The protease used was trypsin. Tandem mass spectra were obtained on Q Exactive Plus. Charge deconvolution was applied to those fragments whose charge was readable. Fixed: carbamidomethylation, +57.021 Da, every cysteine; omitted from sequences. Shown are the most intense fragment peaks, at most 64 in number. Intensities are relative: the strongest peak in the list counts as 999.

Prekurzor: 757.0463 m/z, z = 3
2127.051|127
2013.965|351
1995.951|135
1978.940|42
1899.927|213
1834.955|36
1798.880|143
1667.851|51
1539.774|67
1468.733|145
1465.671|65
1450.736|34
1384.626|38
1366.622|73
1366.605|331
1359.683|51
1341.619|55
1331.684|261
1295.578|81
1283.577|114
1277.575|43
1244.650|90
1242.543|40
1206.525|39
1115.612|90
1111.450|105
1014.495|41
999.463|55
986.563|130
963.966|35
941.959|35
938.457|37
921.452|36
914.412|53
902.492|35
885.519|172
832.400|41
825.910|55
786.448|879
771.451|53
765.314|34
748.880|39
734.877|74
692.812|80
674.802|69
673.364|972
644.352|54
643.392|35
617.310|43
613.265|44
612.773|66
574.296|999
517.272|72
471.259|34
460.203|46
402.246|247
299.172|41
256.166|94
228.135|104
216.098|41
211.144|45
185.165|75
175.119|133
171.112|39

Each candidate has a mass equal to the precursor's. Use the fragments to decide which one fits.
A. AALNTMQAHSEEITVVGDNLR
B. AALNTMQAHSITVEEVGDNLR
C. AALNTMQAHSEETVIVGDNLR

Which one? C, AALNTMQAHSEETVIVGDNLR. Matched b and y ions per candidate: 21 for A, 18 for B and 25 for C.

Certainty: firm
Fragment matches:
mz,ion
175.119,y1
216.098,NT internal
228.135,LN internal
256.166,b3
299.172,ALN internal
402.246,y3
471.259,b5
517.272,y4
574.296,y5
673.364,y6
692.812,b13++
734.877,y13++
786.448,y7
825.910,y15-NH3++
885.519,y8
938.457,b9
941.959,y17-NH3++
986.563,y9
1115.612,y10
1244.650,y11
1283.577,b12
1331.684,y12
1366.605,b13-H2O
1384.626,b13
1450.736,y13-H2O
1465.671,b14-H2O
1468.733,y13
1539.774,y14
1667.851,y15
1798.880,y16
1899.927,y17
1995.951,y18-H2O
2013.965,y18
2127.051,y19